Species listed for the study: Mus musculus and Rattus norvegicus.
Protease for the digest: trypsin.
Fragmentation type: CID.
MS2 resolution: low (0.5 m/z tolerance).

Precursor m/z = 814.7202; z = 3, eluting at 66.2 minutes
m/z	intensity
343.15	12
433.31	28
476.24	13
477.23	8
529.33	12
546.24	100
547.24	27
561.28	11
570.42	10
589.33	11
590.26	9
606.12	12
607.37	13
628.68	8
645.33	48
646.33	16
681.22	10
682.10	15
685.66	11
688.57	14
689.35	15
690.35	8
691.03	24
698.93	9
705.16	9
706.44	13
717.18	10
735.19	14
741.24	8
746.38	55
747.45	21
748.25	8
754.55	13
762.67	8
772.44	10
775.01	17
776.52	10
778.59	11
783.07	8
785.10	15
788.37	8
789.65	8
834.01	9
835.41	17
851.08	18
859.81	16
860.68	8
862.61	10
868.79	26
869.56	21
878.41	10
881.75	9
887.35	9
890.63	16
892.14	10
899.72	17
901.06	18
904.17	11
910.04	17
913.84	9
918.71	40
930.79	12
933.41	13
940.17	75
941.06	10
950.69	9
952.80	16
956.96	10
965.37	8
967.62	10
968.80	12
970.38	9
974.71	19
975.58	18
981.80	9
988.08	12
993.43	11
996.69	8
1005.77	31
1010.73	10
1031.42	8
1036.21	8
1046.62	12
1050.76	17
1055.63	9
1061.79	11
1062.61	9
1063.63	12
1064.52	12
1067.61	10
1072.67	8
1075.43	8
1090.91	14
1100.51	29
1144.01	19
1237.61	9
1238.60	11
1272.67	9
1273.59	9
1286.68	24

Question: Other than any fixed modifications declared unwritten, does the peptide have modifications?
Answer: Yes, the peptide has propionamide on C10.

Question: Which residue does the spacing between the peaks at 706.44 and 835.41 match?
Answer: It works out to 128.97, which fits glutamate (E) (residue mass 129.04).

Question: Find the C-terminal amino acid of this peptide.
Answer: That is arginine (R).

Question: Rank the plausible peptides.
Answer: ENSYIVEDIC(pam)SGSDLTVINSGR
Estimated probability: 85%
Close rivals: anything else - 15%

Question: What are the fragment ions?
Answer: {"433.31": "y(4)", "546.24": "y(5) +I", "645.33": "y(6) +V", "746.38": "y(7) +T", "918.71": "y(17)++", "706.44": "b(6)", "835.41": "b(7) +E", "1237.61": "b(10) +DIC(pam)", "1005.77": "b(18)++", "689.35": "b(6)-NH3", "933.41": "b(8)-NH3", "940.17": "b(17)-H2O++", "547.24": "y(5) isotope", "646.33": "y(6) isotope", "747.45": "y(7) isotope"}

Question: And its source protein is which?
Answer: Phospholipid phosphatase-related protein type 4 (Plppr4, Q7TME0, Mus musculus), residues 225 to 246 (other genes whose proteins hold it: 1).

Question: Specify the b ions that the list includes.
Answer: b6, b7, b10 and b18.